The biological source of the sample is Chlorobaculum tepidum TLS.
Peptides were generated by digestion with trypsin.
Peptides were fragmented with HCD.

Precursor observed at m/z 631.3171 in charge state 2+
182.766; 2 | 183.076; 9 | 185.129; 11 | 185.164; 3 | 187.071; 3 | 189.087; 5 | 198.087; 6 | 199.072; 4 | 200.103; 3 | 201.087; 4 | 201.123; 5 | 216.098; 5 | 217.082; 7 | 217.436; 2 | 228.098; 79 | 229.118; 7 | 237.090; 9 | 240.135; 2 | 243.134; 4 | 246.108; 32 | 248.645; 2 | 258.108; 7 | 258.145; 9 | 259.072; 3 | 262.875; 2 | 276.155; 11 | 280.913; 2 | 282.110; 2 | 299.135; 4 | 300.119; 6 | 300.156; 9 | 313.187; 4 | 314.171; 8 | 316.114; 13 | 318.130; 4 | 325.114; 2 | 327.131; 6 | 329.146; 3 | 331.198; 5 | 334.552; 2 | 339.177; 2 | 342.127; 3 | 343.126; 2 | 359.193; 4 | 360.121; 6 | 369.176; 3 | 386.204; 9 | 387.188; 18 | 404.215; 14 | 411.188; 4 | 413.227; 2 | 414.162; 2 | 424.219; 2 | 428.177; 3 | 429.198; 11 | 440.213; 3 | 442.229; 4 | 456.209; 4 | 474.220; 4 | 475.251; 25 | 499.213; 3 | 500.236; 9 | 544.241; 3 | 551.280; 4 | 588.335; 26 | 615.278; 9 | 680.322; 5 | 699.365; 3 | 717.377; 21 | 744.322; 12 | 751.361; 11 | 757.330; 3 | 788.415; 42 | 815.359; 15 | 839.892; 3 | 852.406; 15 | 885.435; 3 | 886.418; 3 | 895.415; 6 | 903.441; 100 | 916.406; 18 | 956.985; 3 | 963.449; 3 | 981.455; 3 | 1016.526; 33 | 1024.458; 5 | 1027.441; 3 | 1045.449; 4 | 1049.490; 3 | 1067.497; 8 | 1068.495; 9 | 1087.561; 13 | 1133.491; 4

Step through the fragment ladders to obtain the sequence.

The precursor m/z of 631.3171 at charge 2+ translates to a neutral mass of 1260.620 Da.

y series (read from the C-terminus; start 19.018, water plus a proton):
y2 276.155: +257.137 = a gap that may be E + K, or R + T (this step gives no order)
y3 404.215: +128.060 = Q
y4 475.251: +71.036 = A
y5 588.335: +113.084 = L/I
y6 717.377: +129.042 = E
y7 788.415: +71.038 = A
y8 903.441: +115.026 = D
y9 1016.526: +113.085 = L/I
y10 1087.561: +71.035 = A
Subtracting the last y ion from MH+: 174.07 = a gap that may be A + C, or S + S (this step gives no order)

Starting from a proton (1.007), the b series reads from the N-terminus:
b? 246.108: +245.101 = a gap that may be M + N (this step gives no order)
b? 359.193: +113.085 = L/I
b? 474.220: +115.027 = D

What the steps support is [174.07 Da]ALDAELAQ[257.137 Da]; they leave the rest open. I and L are not distinguished.

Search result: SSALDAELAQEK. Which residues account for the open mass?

The gap of 174.07 is SS, calculated 174.064.
The gap of 257.137 is EK, calculated 257.138.
The whole peptide comes to 1260.620 Da, against 1260.620 measured.

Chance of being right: 0.99
Ions assigned: y2 (276.16); y3 (404.22); y4 (475.25); y5 (588.34); y6 (717.38); y7 (788.42); y8 (903.44); y9 (1016.53); y10 (1087.56); b3 (246.11); b4 (359.19); b5 (474.22); y2-H2O (258.15); y3-H2O (386.20); y3-NH3 (387.19); y6-H2O (699.37); y8-H2O (885.44); y8-NH3 (886.42); b3-H2O (228.10); b5-H2O (456.21); a4 (331.20); internal AE-H2O (183.08); internal AL (185.13); internal DA (187.07); internal AQ (200.10); internal AE (201.09); internal LD-CO (201.12); internal LD (229.12); internal EL (243.13); internal QE (258.11); internal ALD (300.16); internal LAQ (313.19); internal AEL (314.17); internal DAE (316.11); internal AQE (329.15); internal LDAE (429.20); internal ELAQ (442.23)